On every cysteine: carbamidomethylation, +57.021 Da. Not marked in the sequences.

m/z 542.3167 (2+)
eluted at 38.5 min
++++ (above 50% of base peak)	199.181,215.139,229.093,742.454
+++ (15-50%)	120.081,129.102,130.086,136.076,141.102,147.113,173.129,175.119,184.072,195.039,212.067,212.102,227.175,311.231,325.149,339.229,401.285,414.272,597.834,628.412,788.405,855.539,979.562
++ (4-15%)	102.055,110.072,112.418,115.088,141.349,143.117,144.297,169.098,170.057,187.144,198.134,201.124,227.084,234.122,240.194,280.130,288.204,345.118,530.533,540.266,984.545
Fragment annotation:
ion	m/z
y6	742.45
b2	229.09
y7	855.54
y1	175.12
b2-NH3	212.07
y3	401.29
b3-NH3	325.15
y5	628.41
y2	288.20
Best candidate: NNLNNILLR (prob. 99%)
PTMs: none; Monoisotopic mass: 1082.6196 Da; Matched intensity: 27%; Bonds covered: 6 of 8; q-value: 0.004; Neutral mass: 1082.619 Da; Order not shown by the fragments: N5-I6

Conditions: Cleaved with trypsin. MS2 spectra: HCD, acquired on Q Exactive HF.